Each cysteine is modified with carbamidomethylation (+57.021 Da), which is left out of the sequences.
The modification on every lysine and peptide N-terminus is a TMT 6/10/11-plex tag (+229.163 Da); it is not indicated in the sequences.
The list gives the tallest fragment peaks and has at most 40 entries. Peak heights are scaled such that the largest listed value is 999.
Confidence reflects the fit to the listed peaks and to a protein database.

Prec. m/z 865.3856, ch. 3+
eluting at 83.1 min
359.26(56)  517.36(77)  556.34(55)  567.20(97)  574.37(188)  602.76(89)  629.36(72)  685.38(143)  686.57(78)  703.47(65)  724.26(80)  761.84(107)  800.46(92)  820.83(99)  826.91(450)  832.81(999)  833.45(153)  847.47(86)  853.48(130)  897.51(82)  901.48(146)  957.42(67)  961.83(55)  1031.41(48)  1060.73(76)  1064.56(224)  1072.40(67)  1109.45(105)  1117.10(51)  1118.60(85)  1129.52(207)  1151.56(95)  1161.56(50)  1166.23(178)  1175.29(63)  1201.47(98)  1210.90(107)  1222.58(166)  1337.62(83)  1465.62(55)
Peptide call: DNLLDTYSADQGDS(ph)SEGGTLAR - low, 50%; else DNLLDTYSADQGDSS(ph)EGGTLAR - low, 45%
Same sequence; the site is what is uncertain.
Protein match: Sulfhydryl oxidase 2 (QSOX2, Q6ZRP7)
Residues: 565-586
Peak assignments (best match): y3 359.26, y5 517.36, y6 574.37, y12(2+) 629.36, b4 685.38, b4 iso1 686.57, y7 703.47, b11-H2O(2+) 724.26, b12(2+) 761.84, b5 800.46, p-H3PO4(3+) 832.81, y16(2+) 847.47, b15-H3PO4(2+) 897.51, b6 901.48, y9 957.42, b16-H3PO4(2+) 961.83, y11-H3PO4 1031.41, b7 1064.56, y10 1072.40, b19-H2O(2+) 1109.45, b19(2+) 1118.60, y11 1129.52, b8 1151.56, b21-H3PO4(2+) 1161.56, b20-H2O(2+) 1166.23, b20(2+) 1175.29, b21-H2O(2+) 1201.47, b21(2+) 1210.90, b9 1222.58, b10 1337.62, b11 1465.62

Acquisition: Organism(s): Homo sapiens. Sample details: fraction: 5. Protease for the digest: trypsin. MS2 spectra: CID, acquired on Orbitrap Fusion Lumos. Low-resolution MS/MS; allow 0.5 m/z on fragment masses.